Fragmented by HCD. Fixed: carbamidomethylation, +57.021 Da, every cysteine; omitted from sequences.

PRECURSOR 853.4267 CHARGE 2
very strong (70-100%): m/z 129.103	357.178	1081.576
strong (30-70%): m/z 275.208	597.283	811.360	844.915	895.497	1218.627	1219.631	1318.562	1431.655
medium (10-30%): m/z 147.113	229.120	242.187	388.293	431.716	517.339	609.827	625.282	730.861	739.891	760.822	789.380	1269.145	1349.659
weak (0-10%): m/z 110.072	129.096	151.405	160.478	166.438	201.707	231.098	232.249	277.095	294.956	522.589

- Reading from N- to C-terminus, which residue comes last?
  That is lysine (K).

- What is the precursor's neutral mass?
  The m/z less the proton mass (1.00728), all multiplied by 2, is 1704.839 Da.

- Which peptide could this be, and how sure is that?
  VEQMHWSYQELKK
How sure: 99%

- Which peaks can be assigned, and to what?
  {"imm(H)": 110.072, "y1-H2O": 129.103, "y1": 147.113, "b2": 229.120, "int(LK)": 242.187, "y2": 275.208, "b3": 357.178, "y3": 388.293, "y4": 517.339, "a5": 597.283, "y9(2+)": 609.827, "b5": 625.282, "y11-NH3(2+)": 730.861, "b6": 811.360, "p-NH3(2+)": 844.915, "y7": 895.497, "y8": 1081.576, "y9": 1218.627, "y9 isotope": 1219.631, "b10": 1318.562, "y10": 1349.659, "b11": 1431.655}

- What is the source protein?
  Centrosomal protein of 72 kDa (CEP72, Q9P209), residues 617 to 629.